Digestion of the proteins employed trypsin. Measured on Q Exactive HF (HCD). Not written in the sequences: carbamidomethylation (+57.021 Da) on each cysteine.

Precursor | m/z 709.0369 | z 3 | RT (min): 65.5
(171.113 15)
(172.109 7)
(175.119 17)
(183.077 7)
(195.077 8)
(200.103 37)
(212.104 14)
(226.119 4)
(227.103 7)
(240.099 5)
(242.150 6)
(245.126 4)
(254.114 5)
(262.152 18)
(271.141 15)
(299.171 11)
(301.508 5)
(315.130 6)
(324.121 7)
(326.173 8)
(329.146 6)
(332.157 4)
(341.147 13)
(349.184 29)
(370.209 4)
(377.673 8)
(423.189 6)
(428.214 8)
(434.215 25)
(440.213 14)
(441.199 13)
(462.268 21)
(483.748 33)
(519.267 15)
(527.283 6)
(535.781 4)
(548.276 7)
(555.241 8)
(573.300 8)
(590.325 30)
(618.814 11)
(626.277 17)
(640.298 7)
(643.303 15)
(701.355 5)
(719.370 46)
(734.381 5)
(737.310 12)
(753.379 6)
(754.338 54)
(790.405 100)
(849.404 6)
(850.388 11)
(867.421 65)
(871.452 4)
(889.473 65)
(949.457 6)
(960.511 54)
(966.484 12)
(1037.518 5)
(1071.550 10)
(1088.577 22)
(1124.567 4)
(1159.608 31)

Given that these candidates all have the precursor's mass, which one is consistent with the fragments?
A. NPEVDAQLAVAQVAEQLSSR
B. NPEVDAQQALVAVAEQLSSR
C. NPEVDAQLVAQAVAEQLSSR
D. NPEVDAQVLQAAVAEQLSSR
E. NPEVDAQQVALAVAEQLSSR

C fits best. Looking at matched b and y ions, we get 17 for A, 15 for B, 20 for C, 17 for D and 15 for E.

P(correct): 99%
Assignments:
- 171.113: internal VA
- 172.109: internal AQ-CO
- 175.119: y1
- 195.077: b2-NH3
- 200.103: internal AQ
- 212.104: b2
- 227.103: internal PE
- 242.150: internal QL
- 245.126: y2-NH3
- 262.152: y2
- 271.141: internal AQA
- 299.171: internal VAQ
- 315.130: internal DAQ
- 324.121: b3-NH3
- 326.173: internal PEV
- 329.146: internal AEQ
- 332.157: y3-NH3
- 341.147: b3
- 349.184: y3
- 370.209: internal VAQA
- 423.189: b4-NH3
- 428.214: internal DAQL
- 440.213: b4
- 441.199: internal PEVD
- 462.268: y4
- 535.781: y10-H2O^2
- 555.241: b5
- 573.300: y5-NH3
- 590.325: y5
- 626.277: b6
- 640.298: internal PEVDAQ
- 701.355: y6-H2O
- 719.370: y6
- 737.310: b7-NH3
- 754.338: b7
- 790.405: y7
- 849.404: b8-H2O
- 850.388: b8-NH3
- 867.421: b8
- 889.473: y8
- 949.457: b9-NH3
- 960.511: y9
- 966.484: b9
- 1037.518: b10
- 1071.550: y10-NH3
- 1088.577: y10
- 1159.608: y11